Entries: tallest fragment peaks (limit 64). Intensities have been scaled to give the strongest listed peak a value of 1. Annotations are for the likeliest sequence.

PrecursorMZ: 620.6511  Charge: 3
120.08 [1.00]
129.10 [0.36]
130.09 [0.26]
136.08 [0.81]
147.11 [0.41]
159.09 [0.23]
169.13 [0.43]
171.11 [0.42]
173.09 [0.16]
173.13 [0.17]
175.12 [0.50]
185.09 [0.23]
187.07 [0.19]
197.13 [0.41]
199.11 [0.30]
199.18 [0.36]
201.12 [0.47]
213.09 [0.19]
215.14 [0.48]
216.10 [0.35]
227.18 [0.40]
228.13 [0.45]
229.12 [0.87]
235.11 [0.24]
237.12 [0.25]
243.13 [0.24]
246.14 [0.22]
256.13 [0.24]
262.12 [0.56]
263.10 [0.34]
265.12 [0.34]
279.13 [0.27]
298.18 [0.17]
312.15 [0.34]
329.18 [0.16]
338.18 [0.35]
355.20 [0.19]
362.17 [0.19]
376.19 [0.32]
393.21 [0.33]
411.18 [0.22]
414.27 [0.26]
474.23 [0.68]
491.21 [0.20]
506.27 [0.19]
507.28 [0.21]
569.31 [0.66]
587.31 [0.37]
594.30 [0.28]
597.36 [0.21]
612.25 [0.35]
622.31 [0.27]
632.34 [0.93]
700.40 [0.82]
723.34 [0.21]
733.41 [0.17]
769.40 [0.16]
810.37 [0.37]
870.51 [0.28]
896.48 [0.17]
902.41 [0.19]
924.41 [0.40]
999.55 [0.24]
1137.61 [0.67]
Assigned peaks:
ion	m/z
y1	147.11
y6	632.34
y7	769.40
y11	1137.61
y11^2	569.31
b2	199.11
b3	298.18
b6	723.34
y1-18	129.10
y1-17	130.09
a2	171.11
int. PSA	256.13
int. PVD	312.15
int. PSGL	355.20
int. VDF	362.17
int. PSALH	506.27
Imm-F	120.08
Imm-Y	136.08
Best hit: TPVDFYPSALHPSGLMK - very likely
Error: +1.5 ppm
Matched intensity: 33%
Cleavages seen: 6 of 16
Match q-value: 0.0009
From protein: Protein PRRC2B (PRRC2B, Q5JSZ5)
Location: 690-706
Order not shown by the fragments: T1-P2, D4-Y6, P7-L10, P12-M16

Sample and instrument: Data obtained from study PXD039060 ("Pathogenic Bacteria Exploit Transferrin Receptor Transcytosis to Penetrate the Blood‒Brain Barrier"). The analysed material came from Homo sapiens. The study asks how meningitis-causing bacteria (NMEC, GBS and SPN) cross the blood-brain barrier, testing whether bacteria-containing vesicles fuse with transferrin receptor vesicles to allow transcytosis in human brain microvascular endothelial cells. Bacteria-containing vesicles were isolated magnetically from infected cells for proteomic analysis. Proteins were subjected to digestion with trypsin. Spectra were acquired by HCD fragmentation; the instrument was Q Exactive HF.